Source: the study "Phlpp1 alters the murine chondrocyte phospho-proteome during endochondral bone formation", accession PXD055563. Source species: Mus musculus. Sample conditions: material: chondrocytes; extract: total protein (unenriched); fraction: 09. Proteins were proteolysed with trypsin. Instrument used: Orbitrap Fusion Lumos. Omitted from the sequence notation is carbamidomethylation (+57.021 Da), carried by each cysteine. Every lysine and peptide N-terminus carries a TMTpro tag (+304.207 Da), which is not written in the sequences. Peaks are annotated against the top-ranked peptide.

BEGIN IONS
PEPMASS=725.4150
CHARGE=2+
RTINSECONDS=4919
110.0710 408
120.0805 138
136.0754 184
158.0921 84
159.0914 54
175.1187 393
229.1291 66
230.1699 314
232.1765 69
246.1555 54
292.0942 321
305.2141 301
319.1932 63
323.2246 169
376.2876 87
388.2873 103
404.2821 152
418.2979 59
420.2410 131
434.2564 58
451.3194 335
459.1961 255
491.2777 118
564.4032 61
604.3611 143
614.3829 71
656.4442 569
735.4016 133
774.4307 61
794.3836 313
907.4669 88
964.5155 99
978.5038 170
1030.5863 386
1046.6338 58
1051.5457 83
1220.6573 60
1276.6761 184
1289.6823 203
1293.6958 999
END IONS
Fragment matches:
| m/z | ion |
|---|---|
| 175.1187 | y1 +R |
| 246.1555 | y2 +A |
| 656.4442 | y6 |
| 1030.5863 | y10 |
| 420.2410 | b1 +D |
| 491.2777 | b2 +A |
| 794.3836 | b5 +TSD |
| 907.4669 | b6 +L |
| 978.5038 | b7 +A |
| 158.0921 | y1-NH3 |
| 229.1291 | y2-NH3 |
| 305.2141 | whole tag |
Peptide call: DATSDLAIIAR
Confidence: 99%
Elemental formula: C56[13C]7H109N15[15N]2O21
Mass error: -0.3 ppm
Measured neutral mass: 1448.815 Da